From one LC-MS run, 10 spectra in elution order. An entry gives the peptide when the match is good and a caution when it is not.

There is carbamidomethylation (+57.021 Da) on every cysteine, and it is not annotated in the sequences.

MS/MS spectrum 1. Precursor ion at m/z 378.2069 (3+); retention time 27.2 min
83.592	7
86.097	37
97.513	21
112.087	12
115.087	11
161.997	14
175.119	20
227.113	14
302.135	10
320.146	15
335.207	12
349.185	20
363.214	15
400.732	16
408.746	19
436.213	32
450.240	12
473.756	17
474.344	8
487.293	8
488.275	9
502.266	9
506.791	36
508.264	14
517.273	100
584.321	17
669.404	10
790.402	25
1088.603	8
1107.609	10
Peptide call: VSRPGSLSSSR
ID confidence: very strong, 99%
Fragment assignments:
83.592	7	unknown
86.097	37	immonium L/I
97.513	21	unknown
112.087	12	immonium R-NH3
115.087	11	unknown
161.997	14	unknown
175.119	20	y1
227.113	14	unknown
302.135	10	unknown
320.146	15	unknown
335.207	12	unknown
349.185	20	y3
363.214	15	unknown
400.732	16	unknown
408.746	19	unknown
436.213	32	y4
450.240	12	unknown
473.756	17	y9^2+
474.344	8	unknown
487.293	8	unknown
488.275	9	unknown
502.266	9	unknown
506.791	36	unknown
508.264	14	y10-H2O^2+
517.273	100	y10^2+
584.321	17	b6
669.404	10	unknown
790.402	25	y8
1088.603	8	unknown
1107.609	10	unknown

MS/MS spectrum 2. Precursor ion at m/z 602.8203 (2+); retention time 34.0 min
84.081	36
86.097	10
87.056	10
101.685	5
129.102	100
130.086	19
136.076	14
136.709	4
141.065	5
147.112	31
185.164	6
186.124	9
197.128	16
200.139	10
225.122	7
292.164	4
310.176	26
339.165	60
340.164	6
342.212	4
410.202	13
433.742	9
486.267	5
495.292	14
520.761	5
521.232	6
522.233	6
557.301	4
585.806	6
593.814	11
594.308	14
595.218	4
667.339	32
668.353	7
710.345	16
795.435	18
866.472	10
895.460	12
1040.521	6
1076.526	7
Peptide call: (-17.03)-QLNAKGDGKYK
ID confidence: very strong, 99%
Fragment assignments:
84.081	36	immonium K-NH3
86.097	10	immonium L/I
87.056	10	immonium N
101.685	5	unknown
129.102	100	y1-H2O
130.086	19	y1-NH3
136.076	14	immonium Y
136.709	4	unknown
141.065	5	unknown
147.112	31	y1
185.164	6	unknown
186.124	9	int. KG
197.128	16	a2
200.139	10	int. AK
225.122	7	b2
292.164	4	y2-H2O
310.176	26	y2
339.165	60	b3
340.164	6	unknown
342.212	4	unknown
410.202	13	b4
433.742	9	y8^2+
486.267	5	unknown
495.292	14	y4
520.761	5	b10-H2O^2+
521.232	6	unknown
522.233	6	unknown
557.301	4	unknown
585.806	6	unknown
593.814	11	p-H2O^2+
594.308	14	p-NH3^2+
595.218	4	unknown
667.339	32	y6
668.353	7	unknown
710.345	16	b7
795.435	18	y7
866.472	10	y8
895.460	12	b9
1040.521	6	b10-H2O
1076.526	7	unknown

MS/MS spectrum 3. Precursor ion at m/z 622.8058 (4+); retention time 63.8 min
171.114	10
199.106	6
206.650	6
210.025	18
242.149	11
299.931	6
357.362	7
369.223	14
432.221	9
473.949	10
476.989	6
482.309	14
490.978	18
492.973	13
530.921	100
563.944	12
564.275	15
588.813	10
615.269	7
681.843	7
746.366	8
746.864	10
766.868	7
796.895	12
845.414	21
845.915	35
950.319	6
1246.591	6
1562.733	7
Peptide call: LQTGADAAAPTEDAGGAKEHDIPPR
ID confidence: strong, 90%
Fragment assignments:
171.114	10	unknown
199.106	6	unknown
206.650	6	unknown
210.025	18	unknown
242.149	11	b2
299.931	6	unknown
357.362	7	unknown
369.223	14	y3
432.221	9	y7^2+
473.949	10	unknown
476.989	6	unknown
482.309	14	y4
490.978	18	unknown
492.973	13	unknown
530.921	100	unknown
563.944	12	y16^3+
564.275	15	y16^3+ 13C
588.813	10	y11^2+
615.269	7	unknown
681.843	7	y13^2+
746.366	8	y14^2+
746.864	10	y14^2+ 13C
766.868	7	unknown
796.895	12	y15^2+
845.414	21	y16^2+
845.915	35	y16^2+ 13C
950.319	6	unknown
1246.591	6	unknown
1562.733	7	unknown

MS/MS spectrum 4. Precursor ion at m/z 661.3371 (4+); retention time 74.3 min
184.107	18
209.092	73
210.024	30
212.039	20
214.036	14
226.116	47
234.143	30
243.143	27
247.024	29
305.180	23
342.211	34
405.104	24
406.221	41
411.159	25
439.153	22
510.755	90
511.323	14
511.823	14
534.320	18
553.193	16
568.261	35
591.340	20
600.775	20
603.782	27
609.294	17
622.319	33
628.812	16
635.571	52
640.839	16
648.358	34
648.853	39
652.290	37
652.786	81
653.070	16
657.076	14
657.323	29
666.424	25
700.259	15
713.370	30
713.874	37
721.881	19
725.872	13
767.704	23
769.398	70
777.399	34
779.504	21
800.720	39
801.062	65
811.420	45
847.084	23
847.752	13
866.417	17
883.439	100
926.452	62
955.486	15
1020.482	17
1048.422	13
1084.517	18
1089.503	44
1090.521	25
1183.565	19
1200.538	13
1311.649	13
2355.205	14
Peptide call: NKVVRPTLLCDEQYDYNKTASK
ID confidence: very strong, 99%
Fragment assignments:
184.107	18	unknown
209.092	73	unknown
210.024	30	unknown
212.039	20	unknown
214.036	14	unknown
226.116	47	b2-NH3
234.143	30	y2
243.143	27	b2
247.024	29	unknown
305.180	23	y3
342.211	34	b3
405.104	24	int. CDE
406.221	41	y7^2+
411.159	25	unknown
439.153	22	unknown
510.755	90	unknown
511.323	14	b9^2+
511.823	14	b9^2+ 13C
534.320	18	y5
553.193	16	unknown
568.261	35	unknown
591.340	20	b10^2+
600.775	20	y10-NH3^2+
603.782	27	unknown
609.294	17	y10^2+
622.319	33	unknown
628.812	16	unknown
635.571	52	unknown
640.839	16	unknown
648.358	34	y6
648.853	39	b11^2+
652.290	37	unknown
652.786	81	unknown
653.070	16	unknown
657.076	14	p-NH3^4+
657.323	29	p-NH3^4+ 13C
666.424	25	unknown
700.259	15	unknown
713.370	30	b12^2+
713.874	37	b12^2+ 13C
721.881	19	unknown
725.872	13	unknown
767.704	23	y19^3+
769.398	70	unknown
777.399	34	b13^2+
779.504	21	unknown
800.720	39	y20^3+
801.062	65	unknown
811.420	45	y7
847.084	23	unknown
847.752	13	unknown
866.417	17	unknown
883.439	100	unknown
926.452	62	y8
955.486	15	unknown
1020.482	17	unknown
1048.422	13	unknown
1084.517	18	unknown
1089.503	44	y9
1090.521	25	unknown
1183.565	19	unknown
1200.538	13	y10-NH3
1311.649	13	unknown
2355.205	14	unknown

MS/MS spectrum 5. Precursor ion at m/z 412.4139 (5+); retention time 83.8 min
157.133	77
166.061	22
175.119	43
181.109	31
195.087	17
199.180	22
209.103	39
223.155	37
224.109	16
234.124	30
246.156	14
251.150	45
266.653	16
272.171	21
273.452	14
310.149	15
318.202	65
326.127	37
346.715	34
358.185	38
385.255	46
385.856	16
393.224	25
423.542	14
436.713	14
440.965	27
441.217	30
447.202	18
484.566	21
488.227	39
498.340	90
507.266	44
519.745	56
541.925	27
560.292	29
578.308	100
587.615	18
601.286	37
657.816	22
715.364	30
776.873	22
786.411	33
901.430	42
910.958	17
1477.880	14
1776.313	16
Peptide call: ALLHATHLYHDAHANFAR
ID confidence: very strong, 99%
Fragment assignments:
157.133	77	a2
166.061	22	unknown
175.119	43	y1
181.109	31	int. HA-CO
195.087	17	unknown
199.180	22	unknown
209.103	39	int. HA
223.155	37	int. LH-CO
224.109	16	unknown
234.124	30	unknown
246.156	14	y2
251.150	45	int. LH
266.653	16	unknown
272.171	21	unknown
273.452	14	unknown
310.149	15	int. HAT
318.202	65	unknown
326.127	37	unknown
346.715	34	unknown
358.185	38	y6^2+
385.255	46	unknown
385.856	16	unknown
393.224	25	y3
423.542	14	unknown
436.713	14	unknown
440.965	27	unknown
441.217	30	unknown
447.202	18	unknown
484.566	21	y12^3+
488.227	39	unknown
498.340	90	unknown
507.266	44	y4
519.745	56	y9^2+
541.925	27	y14^3+
560.292	29	unknown
578.308	100	y5
587.615	18	y15^3+
601.286	37	y10^2+
657.816	22	y11^2+
715.364	30	y6
776.873	22	y13^2+
786.411	33	y7
901.430	42	y8
910.958	17	unknown
1477.880	14	unknown
1776.313	16	unknown

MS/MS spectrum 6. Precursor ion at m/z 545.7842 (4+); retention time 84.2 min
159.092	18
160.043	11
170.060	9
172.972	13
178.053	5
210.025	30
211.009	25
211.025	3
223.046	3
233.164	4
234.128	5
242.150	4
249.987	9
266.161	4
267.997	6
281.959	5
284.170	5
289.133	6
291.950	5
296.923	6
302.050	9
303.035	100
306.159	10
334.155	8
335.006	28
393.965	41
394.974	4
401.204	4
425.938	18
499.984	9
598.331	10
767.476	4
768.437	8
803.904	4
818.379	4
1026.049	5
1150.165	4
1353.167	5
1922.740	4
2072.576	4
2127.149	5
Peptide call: WFIQPGHHPNPTGLTNVHK
ID confidence: weak, 60%
Fragment assignments:
159.092	18	immonium W
160.043	11	unknown
170.060	9	unknown
172.972	13	unknown
178.053	5	unknown
210.025	30	unknown
211.009	25	unknown
211.025	3	unknown
223.046	3	unknown
233.164	4	unknown
234.128	5	unknown
242.150	4	unknown
249.987	9	unknown
266.161	4	y2-H2O
267.997	6	unknown
281.959	5	unknown
284.170	5	y2
289.133	6	unknown
291.950	5	unknown
296.923	6	unknown
302.050	9	unknown
303.035	100	unknown
306.159	10	a2
334.155	8	b2
335.006	28	unknown
393.965	41	unknown
394.974	4	unknown
401.204	4	unknown
425.938	18	unknown
499.984	9	unknown
598.331	10	y5
767.476	4	unknown
768.437	8	y7
803.904	4	unknown
818.379	4	unknown
1026.049	5	unknown
1150.165	4	unknown
1353.167	5	unknown
1922.740	4	unknown
2072.576	4	unknown
2127.149	5	unknown

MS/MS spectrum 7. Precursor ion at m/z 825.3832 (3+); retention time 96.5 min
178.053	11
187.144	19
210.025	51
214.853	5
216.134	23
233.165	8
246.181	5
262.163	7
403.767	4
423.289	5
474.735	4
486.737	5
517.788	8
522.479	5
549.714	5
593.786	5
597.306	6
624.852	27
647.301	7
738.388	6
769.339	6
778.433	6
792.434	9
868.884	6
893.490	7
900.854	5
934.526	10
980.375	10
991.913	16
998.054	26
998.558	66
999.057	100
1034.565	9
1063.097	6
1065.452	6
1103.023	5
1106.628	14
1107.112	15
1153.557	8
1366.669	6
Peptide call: FREECEEKGGVSEQAMDFVVK
ID confidence: strong, 90%
Fragment assignments:
178.053	11	unknown
187.144	19	unknown
210.025	51	unknown
214.853	5	unknown
216.134	23	unknown
233.165	8	unknown
246.181	5	y2
262.163	7	unknown
403.767	4	unknown
423.289	5	unknown
474.735	4	unknown
486.737	5	unknown
517.788	8	unknown
522.479	5	unknown
549.714	5	unknown
593.786	5	unknown
597.306	6	unknown
624.852	27	unknown
647.301	7	unknown
738.388	6	y6
769.339	6	b13^2+
778.433	6	unknown
792.434	9	unknown
868.884	6	b15^2+
893.490	7	unknown
900.854	5	unknown
934.526	10	unknown
980.375	10	b7
991.913	16	b17^2+
998.054	26	unknown
998.558	66	unknown
999.057	100	unknown
1034.565	9	unknown
1063.097	6	unknown
1065.452	6	b18^2+
1103.023	5	unknown
1106.628	14	unknown
1107.112	15	unknown
1153.557	8	y10
1366.669	6	y13

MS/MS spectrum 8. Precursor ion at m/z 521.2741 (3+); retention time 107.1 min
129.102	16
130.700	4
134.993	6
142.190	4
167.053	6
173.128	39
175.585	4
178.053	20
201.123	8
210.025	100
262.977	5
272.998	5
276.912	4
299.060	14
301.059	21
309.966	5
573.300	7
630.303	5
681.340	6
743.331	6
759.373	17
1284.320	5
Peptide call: SLLETMKWEATPR
ID confidence: strong, 90%
Fragment assignments:
129.102	16	unknown
130.700	4	unknown
134.993	6	unknown
142.190	4	unknown
167.053	6	unknown
173.128	39	a2
175.585	4	unknown
178.053	20	unknown
201.123	8	b2
210.025	100	unknown
262.977	5	unknown
272.998	5	unknown
276.912	4	unknown
299.060	14	unknown
301.059	21	unknown
309.966	5	unknown
573.300	7	y5
630.303	5	unknown
681.340	6	y11^2+
743.331	6	unknown
759.373	17	y6
1284.320	5	unknown

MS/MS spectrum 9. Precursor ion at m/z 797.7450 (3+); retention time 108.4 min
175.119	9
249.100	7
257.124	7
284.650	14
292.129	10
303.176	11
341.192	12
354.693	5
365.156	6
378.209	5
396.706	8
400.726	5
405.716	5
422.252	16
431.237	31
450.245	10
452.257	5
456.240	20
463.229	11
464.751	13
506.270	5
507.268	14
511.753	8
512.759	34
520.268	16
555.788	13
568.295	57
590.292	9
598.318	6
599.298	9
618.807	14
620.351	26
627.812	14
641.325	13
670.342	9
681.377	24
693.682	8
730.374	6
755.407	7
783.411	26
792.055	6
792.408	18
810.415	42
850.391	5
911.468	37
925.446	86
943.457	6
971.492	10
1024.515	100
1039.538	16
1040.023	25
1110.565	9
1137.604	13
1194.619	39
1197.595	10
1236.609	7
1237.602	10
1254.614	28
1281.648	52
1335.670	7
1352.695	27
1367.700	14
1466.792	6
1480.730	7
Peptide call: LAQHGLYQQASGIVDELHQQR
ID confidence: very strong, 99%
Fragment assignments:
175.119	9	y1
249.100	7	unknown
257.124	7	int. QQ
284.650	14	y4^2+
292.129	10	int. YQ
303.176	11	y2
341.192	12	y5^2+
354.693	5	unknown
365.156	6	unknown
378.209	5	unknown
396.706	8	y6-H2O^2+
400.726	5	unknown
405.716	5	y6^2+
422.252	16	a4
431.237	31	y3
450.245	10	b4
452.257	5	unknown
456.240	20	b8^2+
463.229	11	y7^2+
464.751	13	unknown
506.270	5	unknown
507.268	14	b5
511.753	8	b9-NH3^2+
512.759	34	y8^2+
520.268	16	b9^2+
555.788	13	b10^2+
568.295	57	y4
590.292	9	b11-H2O^2+
598.318	6	unknown
599.298	9	b11^2+
618.807	14	b12-H2O^2+
620.351	26	b6
627.812	14	b12^2+
641.325	13	y11^2+
670.342	9	unknown
681.377	24	y5
693.682	8	y18^3+
730.374	6	unknown
755.407	7	unknown
783.411	26	b7
792.055	6	p-NH3^3+
792.408	18	y6-H2O
810.415	42	y6
850.391	5	unknown
911.468	37	b8
925.446	86	y7
943.457	6	unknown
971.492	10	y17^2+
1024.515	100	y8
1039.538	16	b9
1040.023	25	y18^2+
1110.565	9	b10
1137.604	13	y9
1194.619	39	y10
1197.595	10	b11
1236.609	7	b12-H2O
1237.602	10	b12-NH3
1254.614	28	b12
1281.648	52	y11
1335.670	7	y12-NH3
1352.695	27	y12
1367.700	14	b13
1466.792	6	b14
1480.730	7	y13

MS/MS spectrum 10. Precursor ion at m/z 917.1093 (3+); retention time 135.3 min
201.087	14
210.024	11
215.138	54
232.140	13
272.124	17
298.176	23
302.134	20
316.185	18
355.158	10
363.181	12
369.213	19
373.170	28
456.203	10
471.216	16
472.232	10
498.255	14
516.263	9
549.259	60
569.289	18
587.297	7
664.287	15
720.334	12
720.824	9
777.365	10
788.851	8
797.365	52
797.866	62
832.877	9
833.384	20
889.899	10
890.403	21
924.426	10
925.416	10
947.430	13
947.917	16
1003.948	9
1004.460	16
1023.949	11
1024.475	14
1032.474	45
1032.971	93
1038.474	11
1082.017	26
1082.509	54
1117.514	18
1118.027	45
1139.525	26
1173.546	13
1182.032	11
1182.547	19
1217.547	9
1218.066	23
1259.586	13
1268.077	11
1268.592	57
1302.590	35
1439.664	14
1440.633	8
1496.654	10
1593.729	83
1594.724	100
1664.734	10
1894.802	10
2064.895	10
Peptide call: TITAEAVGLDNAPGHYTNFLDWMGR
ID confidence: very strong, 99%
Fragment assignments:
201.087	14	int. AE
210.024	11	unknown
215.138	54	b2
232.140	13	y2
272.124	17	int. AEA
298.176	23	b3-H2O
302.134	20	int. TAE
316.185	18	b3
355.158	10	unknown
363.181	12	y3
369.213	19	b4-H2O
373.170	28	int. TAEA
456.203	10	unknown
471.216	16	unknown
472.232	10	unknown
498.255	14	b5-H2O
516.263	9	b5
549.259	60	y4
569.289	18	b6-H2O
587.297	7	b6
664.287	15	y5
720.334	12	y11^2+
720.824	9	unknown
777.365	10	y6
788.851	8	y13-NH3^2+
797.365	52	y13^2+
797.866	62	y13^2+ 13C
832.877	9	y14^2+
833.384	20	unknown
889.899	10	y15^2+
890.403	21	y15^2+ 13C
924.426	10	y7
925.416	10	unknown
947.430	13	y16^2+
947.917	16	unknown
1003.948	9	y17^2+
1004.460	16	unknown
1023.949	11	y18-NH3^2+
1024.475	14	unknown
1032.474	45	y18^2+
1032.971	93	y18^2+ 13C
1038.474	11	y8
1082.017	26	y19^2+
1082.509	54	y19^2+ 13C
1117.514	18	y20^2+
1118.027	45	unknown
1139.525	26	y9
1173.546	13	y21-NH3^2+
1182.032	11	y21^2+
1182.547	19	unknown
1217.547	9	y22^2+
1218.066	23	unknown
1259.586	13	b23^2+
1268.077	11	y23^2+
1268.592	57	unknown
1302.590	35	y10
1439.664	14	y11
1440.633	8	unknown
1496.654	10	y12
1593.729	83	y13
1594.724	100	y13 13C
1664.734	10	y14
1894.802	10	unknown
2064.895	10	unknown

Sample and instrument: Organisms in this study: Leishmania tarentolae and Trypanosoma cruzi cruzi. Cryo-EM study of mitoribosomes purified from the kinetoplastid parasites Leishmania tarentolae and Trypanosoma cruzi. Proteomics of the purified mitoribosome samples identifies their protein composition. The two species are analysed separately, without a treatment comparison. Proteins were cut into peptides with trypsin. Note that the instrument was Q Exactive.